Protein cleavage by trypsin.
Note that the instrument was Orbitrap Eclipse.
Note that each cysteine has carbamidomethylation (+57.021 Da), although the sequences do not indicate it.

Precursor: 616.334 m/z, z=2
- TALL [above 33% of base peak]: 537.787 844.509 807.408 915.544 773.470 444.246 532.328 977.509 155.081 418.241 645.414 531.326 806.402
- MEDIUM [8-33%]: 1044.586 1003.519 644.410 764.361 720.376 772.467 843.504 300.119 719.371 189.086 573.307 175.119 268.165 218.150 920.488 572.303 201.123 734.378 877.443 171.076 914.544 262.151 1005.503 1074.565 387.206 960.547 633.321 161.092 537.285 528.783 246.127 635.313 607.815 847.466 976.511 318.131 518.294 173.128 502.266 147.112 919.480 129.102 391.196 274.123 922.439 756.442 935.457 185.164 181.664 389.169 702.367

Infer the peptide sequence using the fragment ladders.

Taking the precursor at m/z 616.334 with its charge of 2+, we get a neutral mass of 1230.653 Da.

y series (read from the C-terminus; start 19.018, water plus a proton):
y1 175.119: +156.101 = R
y2 262.151: +87.032 = S
y? 418.241: +156.090 = a gap that may be R, or G + V (this step gives no order)
y? 531.326: +113.085 = L/I
y? 644.410: +113.084 = L/I
y? 772.467: +128.057 = Q
y? 843.504: +71.037 = A
y? 914.544: +71.040 = A
Gap from the last y ion to MH+: 317.12 = a gap that may be M + W (this step gives no order)

Beginning at a proton (1.007), read the b ions from the N-terminus:
b2 189.086: +188.079 = a gap that may be G + M, or S + T (this step gives no order)
b3 318.131: +129.045 = E
b4 389.169: +71.038 = A

What the steps support is [188.079 Da]EAAQLL[156.090 Da]SR; they leave the rest open. L = Leu or Ile.

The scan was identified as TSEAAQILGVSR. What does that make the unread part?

188.079: TS, 188.080 by calculation
156.090: GV, 156.090 by calculation
The peptide's calculated mass is 1230.657 Da.

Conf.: 0.99
Explained peaks: 161.092 a2, 171.076 b2-H2O, 175.119 y1, 189.086 b2, 262.151 y2, 300.119 b3-H2O, 318.131 b3, 389.169 b4, 418.241 y4, 531.326 y5, 644.410 y6, 772.467 y7, 843.504 y8, 914.544 y9
Probably co-isolated: GTPGLSFGAPEAK (2+), giving 147.112 y1, 218.150 y2, 444.246 y4, 572.303 y6, 719.371 y7, 806.402 y8, 976.511 y10